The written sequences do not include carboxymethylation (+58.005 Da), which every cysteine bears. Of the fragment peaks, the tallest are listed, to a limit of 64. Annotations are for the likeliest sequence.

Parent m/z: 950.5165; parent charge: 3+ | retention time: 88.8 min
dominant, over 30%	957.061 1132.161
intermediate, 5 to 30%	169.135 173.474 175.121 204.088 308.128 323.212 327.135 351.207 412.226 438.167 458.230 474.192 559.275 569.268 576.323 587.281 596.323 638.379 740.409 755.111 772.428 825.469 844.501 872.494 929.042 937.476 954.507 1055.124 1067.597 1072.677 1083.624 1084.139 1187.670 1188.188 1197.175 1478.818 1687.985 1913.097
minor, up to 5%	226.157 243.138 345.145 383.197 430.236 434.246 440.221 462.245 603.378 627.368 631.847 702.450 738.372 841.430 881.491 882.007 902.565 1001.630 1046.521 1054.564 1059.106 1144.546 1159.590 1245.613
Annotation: {"y5": 603.38, "y6": 702.45, "y8": 902.57, "y9": 1001.63, "y10": 1072.68, "y17": 1687.99, "y17^2": 844.50, "y20": 1913.10, "y20^2": 957.06, "y22^2": 1055.12, "y23^2": 1083.62, "y24^2": 1132.16, "b4": 345.15, "b5": 458.23, "b6": 587.28, "b10": 937.48, "y25-H2O^2": 1187.67, "b4-H2O": 327.14, "b5-H2O": 440.22, "b6-H2O": 569.27, "a5": 430.24, "a6": 559.28, "int. LE": 243.14, "int. PGPV": 351.21}
Best candidate: GESALEPGPVPGAPAGGPVHAVTVVTLLEK, 0.90
Backbone bonds with an ion: 12 of 29
Neutral mass: 2848.528 Da
Residues the ladder does not order: G1-A4, P9-V10, P11-A13, P14-H20, T23-V24, T26-K30

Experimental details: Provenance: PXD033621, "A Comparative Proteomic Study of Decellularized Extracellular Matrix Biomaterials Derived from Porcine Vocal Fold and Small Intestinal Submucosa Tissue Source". Species of origin: Sus scrofa. Digest: trypsin. MS used: Orbitrap Fusion.